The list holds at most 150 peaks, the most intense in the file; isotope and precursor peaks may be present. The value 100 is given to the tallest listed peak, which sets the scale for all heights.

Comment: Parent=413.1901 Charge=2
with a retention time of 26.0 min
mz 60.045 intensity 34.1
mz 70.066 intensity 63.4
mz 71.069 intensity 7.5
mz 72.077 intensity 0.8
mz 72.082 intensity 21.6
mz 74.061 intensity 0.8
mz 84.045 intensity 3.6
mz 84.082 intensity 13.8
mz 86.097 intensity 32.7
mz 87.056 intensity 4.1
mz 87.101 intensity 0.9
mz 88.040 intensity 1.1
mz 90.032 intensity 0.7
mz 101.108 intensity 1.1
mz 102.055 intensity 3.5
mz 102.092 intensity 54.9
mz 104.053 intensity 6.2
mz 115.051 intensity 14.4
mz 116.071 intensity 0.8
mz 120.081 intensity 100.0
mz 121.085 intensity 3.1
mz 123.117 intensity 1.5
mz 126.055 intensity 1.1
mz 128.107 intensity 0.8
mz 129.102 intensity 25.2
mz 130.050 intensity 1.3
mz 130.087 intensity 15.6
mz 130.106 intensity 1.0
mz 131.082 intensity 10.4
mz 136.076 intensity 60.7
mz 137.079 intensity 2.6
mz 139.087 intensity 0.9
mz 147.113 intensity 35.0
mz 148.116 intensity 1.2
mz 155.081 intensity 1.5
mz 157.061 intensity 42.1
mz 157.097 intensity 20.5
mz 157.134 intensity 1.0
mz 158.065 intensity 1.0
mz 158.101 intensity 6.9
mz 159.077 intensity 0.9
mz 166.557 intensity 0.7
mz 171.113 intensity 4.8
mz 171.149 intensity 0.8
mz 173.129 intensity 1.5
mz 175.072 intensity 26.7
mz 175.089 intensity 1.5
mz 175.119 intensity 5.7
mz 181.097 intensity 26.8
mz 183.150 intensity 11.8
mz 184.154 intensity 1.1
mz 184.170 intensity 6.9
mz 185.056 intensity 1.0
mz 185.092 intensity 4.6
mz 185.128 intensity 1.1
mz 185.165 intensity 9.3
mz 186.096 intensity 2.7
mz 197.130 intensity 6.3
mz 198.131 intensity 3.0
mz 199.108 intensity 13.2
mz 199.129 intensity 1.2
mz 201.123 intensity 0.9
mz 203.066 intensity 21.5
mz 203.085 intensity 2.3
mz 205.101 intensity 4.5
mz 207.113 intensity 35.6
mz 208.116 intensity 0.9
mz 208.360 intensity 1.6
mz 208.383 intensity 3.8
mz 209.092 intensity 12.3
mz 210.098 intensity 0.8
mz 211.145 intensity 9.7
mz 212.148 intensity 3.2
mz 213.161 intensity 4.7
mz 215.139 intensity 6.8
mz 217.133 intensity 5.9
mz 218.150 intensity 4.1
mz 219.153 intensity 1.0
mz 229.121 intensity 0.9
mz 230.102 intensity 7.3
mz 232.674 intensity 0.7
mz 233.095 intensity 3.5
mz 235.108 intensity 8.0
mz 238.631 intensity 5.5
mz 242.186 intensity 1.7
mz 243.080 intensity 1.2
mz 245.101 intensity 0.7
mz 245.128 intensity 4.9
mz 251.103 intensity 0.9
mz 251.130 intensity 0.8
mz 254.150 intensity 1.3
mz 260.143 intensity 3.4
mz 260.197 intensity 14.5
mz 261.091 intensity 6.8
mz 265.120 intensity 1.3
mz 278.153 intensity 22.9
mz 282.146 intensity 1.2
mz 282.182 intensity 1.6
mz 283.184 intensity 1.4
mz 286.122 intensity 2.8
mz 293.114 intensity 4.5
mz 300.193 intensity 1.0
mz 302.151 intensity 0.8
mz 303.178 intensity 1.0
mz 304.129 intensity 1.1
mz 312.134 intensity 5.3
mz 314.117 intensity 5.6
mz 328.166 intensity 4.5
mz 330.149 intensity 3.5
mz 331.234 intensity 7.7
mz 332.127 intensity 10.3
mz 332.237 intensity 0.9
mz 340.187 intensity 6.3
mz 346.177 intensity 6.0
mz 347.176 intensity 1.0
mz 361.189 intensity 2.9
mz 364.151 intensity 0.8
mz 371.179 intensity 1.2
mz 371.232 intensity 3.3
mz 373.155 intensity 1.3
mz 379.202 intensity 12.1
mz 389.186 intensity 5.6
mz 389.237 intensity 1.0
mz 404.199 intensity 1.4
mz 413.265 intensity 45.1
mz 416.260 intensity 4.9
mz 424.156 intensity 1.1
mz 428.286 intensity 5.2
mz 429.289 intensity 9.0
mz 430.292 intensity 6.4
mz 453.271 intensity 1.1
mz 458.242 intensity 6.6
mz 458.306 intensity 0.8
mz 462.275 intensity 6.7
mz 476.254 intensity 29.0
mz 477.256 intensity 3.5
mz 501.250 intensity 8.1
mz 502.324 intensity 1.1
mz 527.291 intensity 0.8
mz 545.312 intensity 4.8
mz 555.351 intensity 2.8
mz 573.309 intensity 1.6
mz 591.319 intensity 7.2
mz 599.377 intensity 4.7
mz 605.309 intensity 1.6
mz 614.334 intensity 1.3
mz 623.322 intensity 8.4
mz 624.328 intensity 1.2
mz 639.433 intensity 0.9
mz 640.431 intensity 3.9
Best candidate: SDFPTMK
Confidence: 99%
Alternatives: -
PTMs: none
Calculated mass: 824.3738 Da
Precursor mass error: -9.9 ppm
Explained intensity: 40%
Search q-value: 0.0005
Precursor neutral mass: 824.366 Da
Residues the ladder does not order: S1-D2
Fragment annotation:
  60.05 a1
  70.07 Imm-P
  71.07 Imm-P isotope
  74.06 Imm-T
  84.08 Imm-K-NH3
  88.04 Imm-D
  101.11 Imm-K
  104.05 Imm-M
  120.08 Imm-F
  121.09 Imm-F isotope
  129.10 y1-H2O
  130.09 y1-NH3
  130.11 y1-H2O isotope
  147.11 y1
  148.12 y1 isotope
  175.07 a2
  185.06 b2-H2O
  203.07 b2
  238.63 y4²⁺
  260.14 y2-H2O
  278.15 y2
  328.17 int. FPT-H2O
  330.15 int. PTM
  332.13 b3-H2O
  346.18 int. FPT
  361.19 y3-H2O
  379.20 y3
  458.24 y4-H2O
  476.25 y4
  477.26 y4 isotope
  605.31 y5-H2O
  623.32 y5
  624.33 y5 isotope

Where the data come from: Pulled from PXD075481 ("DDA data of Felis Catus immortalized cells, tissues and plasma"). Sample origin: Felis catus. Sample details: material: brain tissue; health: healthy. Cleavage enzyme: trypsin. Note that the data were acquired on Q Exactive HF with HCD fragmentation.